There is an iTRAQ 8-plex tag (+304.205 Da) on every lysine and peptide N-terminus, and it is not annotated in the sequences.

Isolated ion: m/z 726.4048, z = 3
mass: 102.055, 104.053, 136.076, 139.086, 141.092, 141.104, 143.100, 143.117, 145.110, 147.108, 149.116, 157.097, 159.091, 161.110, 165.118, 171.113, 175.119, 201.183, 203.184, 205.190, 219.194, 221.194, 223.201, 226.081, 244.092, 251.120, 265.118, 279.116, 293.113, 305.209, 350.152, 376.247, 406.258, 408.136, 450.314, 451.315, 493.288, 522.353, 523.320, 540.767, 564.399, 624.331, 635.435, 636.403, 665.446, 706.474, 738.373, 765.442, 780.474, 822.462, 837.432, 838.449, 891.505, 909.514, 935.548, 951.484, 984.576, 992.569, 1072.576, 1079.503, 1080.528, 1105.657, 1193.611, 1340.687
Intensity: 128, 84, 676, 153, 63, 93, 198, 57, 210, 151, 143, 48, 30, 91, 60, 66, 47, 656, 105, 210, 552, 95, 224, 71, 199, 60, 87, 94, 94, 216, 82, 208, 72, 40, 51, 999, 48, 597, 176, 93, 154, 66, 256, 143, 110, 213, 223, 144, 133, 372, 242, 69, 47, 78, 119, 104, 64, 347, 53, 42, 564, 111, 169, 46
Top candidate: TSMNVNEIFMAIAK (highly likely); TAM[Oxidation]NVNEIFMAIAK (less likely)
Modified residues: only the fixed ones | Calculated monoisotopic mass: 2176.1846 Da | Error: +3.7 ppm | Backbone bonds with an ion: 13 of 13 | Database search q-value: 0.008 | Precursor neutral mass: 2176.193 Da | Order not fixed by the main ion series: none
Fragment annotation for the first candidate: 102.055 is Imm-E, 104.053 is Imm-M, 305.209 is cleaved tag, 350.152 is FMA internal, 406.258 is b1, 451.315 is y1, 493.288 is b2, 522.353 is y2, 624.331 is b3, 635.435 is y3, 706.474 is y4, 738.373 is b4, 837.432 is b5, 951.484 is b6, 984.576 is y6, 1080.528 is b7, 1193.611 is b8, 1340.687 is b9

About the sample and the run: Organism of origin: Acanthochromis polyacanthus. Proteins were cut into peptides with trypsin. Acquisition instrument: Q Exactive HF.